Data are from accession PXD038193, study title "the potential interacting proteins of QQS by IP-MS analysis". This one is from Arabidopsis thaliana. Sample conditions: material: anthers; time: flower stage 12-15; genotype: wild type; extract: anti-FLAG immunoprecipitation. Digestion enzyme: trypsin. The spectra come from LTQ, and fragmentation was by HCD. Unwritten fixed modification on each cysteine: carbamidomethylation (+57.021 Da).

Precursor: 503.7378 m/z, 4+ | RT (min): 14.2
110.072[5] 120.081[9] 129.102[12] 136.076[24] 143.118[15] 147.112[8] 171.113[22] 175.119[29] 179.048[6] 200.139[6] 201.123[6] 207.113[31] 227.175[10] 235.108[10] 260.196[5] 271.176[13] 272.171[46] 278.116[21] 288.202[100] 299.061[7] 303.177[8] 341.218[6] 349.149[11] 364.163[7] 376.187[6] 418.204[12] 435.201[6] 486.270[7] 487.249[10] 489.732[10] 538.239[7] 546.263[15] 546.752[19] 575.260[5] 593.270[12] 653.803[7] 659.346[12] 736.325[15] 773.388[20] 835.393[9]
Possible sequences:
1. VGVHHYNGNNVDLGTACGK (confidence 0.90)
Formula: C84H130N28O28S; Error: -5.4 ppm; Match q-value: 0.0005; Measured neutral mass: 2010.922 Da; Order taken from the database: V1-N9, V11-D12, G14-T15, C17-G18
Assigned peaks: {"y1": 147.11, "y3": 364.16, "y4": 435.20, "y6": 593.27, "b9++": 489.73, "b10++": 546.75, "b12++": 653.80, "y6-H2O": 575.26, "b10-NH3++": 538.24, "a2": 129.10, "H immonium": 110.07, "Y immonium": 136.08}
Apparently also in the isolation window: AYNLQDAGR [z=2] - y1 175.12, b2 235.11, y3 303.18, b3 349.15, y4 418.20, y5 546.26, y6 659.35, y7 773.39